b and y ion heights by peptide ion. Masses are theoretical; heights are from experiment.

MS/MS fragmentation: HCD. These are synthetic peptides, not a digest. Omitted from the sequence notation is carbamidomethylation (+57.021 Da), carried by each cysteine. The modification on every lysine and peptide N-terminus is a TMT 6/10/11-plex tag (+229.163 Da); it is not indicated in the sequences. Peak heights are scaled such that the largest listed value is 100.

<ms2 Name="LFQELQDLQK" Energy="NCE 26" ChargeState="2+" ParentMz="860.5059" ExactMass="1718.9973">
<mass>343.254 376.276 487.298 490.323 504.334 617.418 689.382 732.445 747.424 860.504 973.588 988.567 1102.631 1103.593 1216.677 1230.689 1344.736 1377.758</mass>
<intensity>1 1 1 1 1 2 1 1 1 100 1 1 1 2 1 1 1 1</intensity>
<annotation>"b1" "y1" "y6^2+" "b2" "y2" "y3" "y9^2+" "y4" "b4" "y5" "y6" "b6" "y7" "b7" "b8" "y8" "b9" "y9"</annotation>
</ms2>

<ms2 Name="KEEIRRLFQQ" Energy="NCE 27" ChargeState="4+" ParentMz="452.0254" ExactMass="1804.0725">
<mass>147.076 294.218 358.739 372.238 423.260 424.271 480.791 510.989 545.312 553.675 691.389</mass>
<intensity>5 1 7 2 100 10 88 7 5 10 1</intensity>
<annotation>"y1" "b1^2+" "b2^2+" "b5^3+" "b3^2+" "b6^3+" "y7^2+" "b8^3+" "y8^2+" "b9^3+" "y5"</annotation>
</ms2>

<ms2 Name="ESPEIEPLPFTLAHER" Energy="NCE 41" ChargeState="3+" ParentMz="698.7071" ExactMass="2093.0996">
<mass>175.119 304.162 359.213 441.220 446.245 485.759 512.258 625.342 672.340 726.389 785.424 873.458 914.467 970.510 1011.520 1083.595 1124.604 1180.647</mass>
<intensity>16 4 13 6 27 5 13 12 100 25 33 16 53 65 5 3 3 17</intensity>
<annotation>"y1" "y2" "b1" "y3" "b2" "y8^2+" "y4" "y5" "b4" "y6" "b5" "y7" "b6" "y8" "b7" "y9" "b8" "y10"</annotation>
</ms2>

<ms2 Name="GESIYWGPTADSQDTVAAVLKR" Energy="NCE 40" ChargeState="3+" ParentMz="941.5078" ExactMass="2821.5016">
<mass>175.119 287.192 416.234 493.340 503.266 532.377 543.863 616.350 645.461 665.406 708.922 744.529 779.414 801.954 815.566 886.604 901.004 929.515 965.493 985.672 1022.514 1086.720 1201.747 1329.805 1406.679 1416.837 1531.864 1602.901</mass>
<intensity>25 5 23 6 63 7 23 74 5 6 18 7 100 6 17 32 12 10 33 14 48 30 15 5 7 16 8 6</intensity>
<annotation>"y1" "b1" "b2" "y7^2+" "b3" "y2" "y8^2+" "b4" "y3" "y10^2+" "y11^2+" "y4" "b5" "y13^2+" "y5" "y6" "y15^2+" "y16^2+" "b6" "y7" "b7" "y8" "y9" "y10" "b11" "y11" "y12" "y13"</annotation>
</ms2>

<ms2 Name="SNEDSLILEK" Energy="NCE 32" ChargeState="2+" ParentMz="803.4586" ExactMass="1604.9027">
<mass>317.202 376.276 431.245 505.318 560.288 618.402 675.315 731.486 762.347 844.570 875.431 931.603 988.515 1046.630 1101.599 1175.672 1230.641 1289.715</mass>
<intensity>24 82 17 50 23 67 100 35 34 14 70 59 71 18 34 6 32 12</intensity>
<annotation>"b1" "y1" "b2" "y2" "b3" "y3" "b4" "y4" "b5" "y5" "b6" "y6" "b7" "y7" "b8" "y8" "b9" "y9"</annotation>
</ms2>

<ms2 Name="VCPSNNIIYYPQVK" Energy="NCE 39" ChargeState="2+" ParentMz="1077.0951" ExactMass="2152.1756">
<mass>329.239 376.276 475.344 489.269 603.403 673.354 700.456 787.397 863.519 901.440 1014.524 1026.582 1127.608 1139.666 1252.750 1290.671 1453.735</mass>
<intensity>46 61 30 54 6 7 100 11 21 37 24 11 17 5 1 9 3</intensity>
<annotation>"b1" "y1" "y2" "b2" "y3" "b4" "y4" "b5" "y5" "b6" "b7" "y6" "b8" "y7" "y8" "b9" "b10"</annotation>
</ms2>

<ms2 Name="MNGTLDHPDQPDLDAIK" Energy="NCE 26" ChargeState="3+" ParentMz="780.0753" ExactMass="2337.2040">
<mass>376.276 489.360 499.750 560.397 605.790 669.819 670.867 675.424 739.396 775.859 788.508 832.401 861.434 889.914 998.493 1000.588 1128.646 1340.726</mass>
<intensity>40 20 40 40 70 100 60 30 10 30 20 10 60 30 60 80 10 10</intensity>
<annotation>"y1" "y2" "b7^2+" "y3" "b9^2+" "b10^2+" "y10^2+" "y4" "y11^2+" "b12^2+" "y5" "b13^2+" "b6" "b14^2+" "b7" "y7" "y8" "y10"</annotation>
</ms2>

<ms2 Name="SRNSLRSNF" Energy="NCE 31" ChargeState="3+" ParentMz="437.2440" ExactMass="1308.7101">
<mass>166.086 237.155 294.177 317.202 337.693 394.235 472.285 473.303 497.265 515.801 523.262 572.823 636.346 723.378 837.421</mass>
<intensity>100 86 38 17 34 69 10 14 14 62 45 14 55 62 59</intensity>
<annotation>"y1" "b2^2+" "b3^2+" "b1" "b4^2+" "b5^2+" "b6^2+" "b2" "y8^2+" "b7^2+" "y4" "b8^2+" "y5" "y6" "y7"</annotation>
</ms2>

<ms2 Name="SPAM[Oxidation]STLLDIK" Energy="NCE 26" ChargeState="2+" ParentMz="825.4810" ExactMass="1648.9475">
<mass>317.202 376.276 485.292 489.360 604.387 632.328 667.384 717.471 719.360 820.407 830.555 931.603 933.491 1018.635 1046.575 1161.602 1165.670 1274.686 1333.760</mass>
<intensity>62 34 6 100 19 6 17 15 2 4 10 8 7 12 6 42 2 8 22</intensity>
<annotation>"b1" "y1" "b3" "y2" "y3" "b4" "y10^2+" "y4" "b5" "b6" "y5" "y6" "b7" "y7" "b8" "b9" "y8" "b10" "y10"</annotation>
</ms2>

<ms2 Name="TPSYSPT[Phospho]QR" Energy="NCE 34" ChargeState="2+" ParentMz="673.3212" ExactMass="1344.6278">
<mass>175.119 303.178 331.218 515.303 678.366 765.398 1015.424</mass>
<intensity>42 54 100 7 19 43 7</intensity>
<annotation>"y1" "y2" "b1" "b3" "b4" "b5" "y8"</annotation>
</ms2>

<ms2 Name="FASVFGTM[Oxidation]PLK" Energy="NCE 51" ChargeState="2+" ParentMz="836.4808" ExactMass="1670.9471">
<mass>376.276 377.239 448.276 489.360 535.308 586.413 634.376 781.445 838.466 939.514</mass>
<intensity>52 86 75 9 100 24 29 11 11 2</intensity>
<annotation>"y1" "b1" "b2" "y2" "b3" "y3" "b4" "b5" "b6" "b7"</annotation>
</ms2>

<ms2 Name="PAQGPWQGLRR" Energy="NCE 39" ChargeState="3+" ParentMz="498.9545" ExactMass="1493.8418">
<mass>175.119 222.656 251.166 315.196 331.220 398.260 408.235 444.304 456.762 485.272 501.326 526.319 549.302 583.340 584.820 629.384 660.872 680.393 815.464 866.472 912.516 969.538 994.531 1051.552 1164.636 1168.633</mass>
<intensity>60 1 5 4 3 37 1 1 9 11 14 36 4 100 7 8 22 2 4 7 2 3 2 1 2 1</intensity>
<annotation>"y1" "y3^2+" "y4^2+" "y5^2+" "y2" "b2" "y6^2+" "y3" "y7^2+" "y8^2+" "y4" "b3" "y9^2+" "b4" "y10^2+" "y5" "b10^2+" "b5" "y6" "b6" "y7" "y8" "b7" "b8" "b9" "y10"</annotation>
</ms2>

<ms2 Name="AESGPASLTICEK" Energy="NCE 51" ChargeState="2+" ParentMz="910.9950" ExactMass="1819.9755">
<mass>301.207 376.276 430.250 505.318 517.282 574.303 665.349 671.356 696.374 742.393 778.433 829.425 942.509</mass>
<intensity>100 26 98 7 56 75 12 17 2 27 3 24 3</intensity>
<annotation>"b1" "y1" "b2" "y2" "b3" "b4" "y3" "b5" "y11^2+" "b6" "y4" "b7" "b8"</annotation>
</ms2>